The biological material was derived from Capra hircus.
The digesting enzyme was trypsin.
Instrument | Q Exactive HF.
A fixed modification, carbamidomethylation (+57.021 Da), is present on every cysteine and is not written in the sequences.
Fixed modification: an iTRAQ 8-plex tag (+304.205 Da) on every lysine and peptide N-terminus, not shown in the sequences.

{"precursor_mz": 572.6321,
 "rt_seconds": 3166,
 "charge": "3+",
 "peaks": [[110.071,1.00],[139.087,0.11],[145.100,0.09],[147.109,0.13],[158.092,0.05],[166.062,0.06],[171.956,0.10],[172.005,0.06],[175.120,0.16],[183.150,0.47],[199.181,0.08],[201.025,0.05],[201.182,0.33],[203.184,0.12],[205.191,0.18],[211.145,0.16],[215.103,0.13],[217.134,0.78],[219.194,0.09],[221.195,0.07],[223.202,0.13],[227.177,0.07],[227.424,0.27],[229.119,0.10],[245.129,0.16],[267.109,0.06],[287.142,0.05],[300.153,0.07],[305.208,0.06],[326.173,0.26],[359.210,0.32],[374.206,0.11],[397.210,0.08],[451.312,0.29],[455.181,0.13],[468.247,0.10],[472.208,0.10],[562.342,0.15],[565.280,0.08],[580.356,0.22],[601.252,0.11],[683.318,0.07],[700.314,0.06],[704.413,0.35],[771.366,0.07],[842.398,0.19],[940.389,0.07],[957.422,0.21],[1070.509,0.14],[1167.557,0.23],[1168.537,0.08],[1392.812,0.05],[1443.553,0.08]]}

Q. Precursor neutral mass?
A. The m/z less the proton mass (1.00728), all multiplied by 3, is 1714.874 Da.

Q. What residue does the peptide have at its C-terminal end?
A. It is arginine (R).

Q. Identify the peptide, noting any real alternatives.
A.
#1 PFPLDAAVECHR, firm, 99%

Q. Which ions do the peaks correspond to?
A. y1 (175.120), y3 (472.208), y4 (601.252), y5 (700.314), y6 (771.366), y7 (842.398), y8 (957.422), y9 (1070.509), y10 (1167.557), y1-NH3 (158.092), y3-NH3 (455.181), y8-NH3 (940.389), int LDA (300.153), int PLD (326.173), int PLDA (397.210), int PLDAA (468.247), Imm-H (110.071)

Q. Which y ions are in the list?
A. y1, y3, y4, y5, y6, y7, y8, y9 and y10.

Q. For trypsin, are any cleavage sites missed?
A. No site was missed.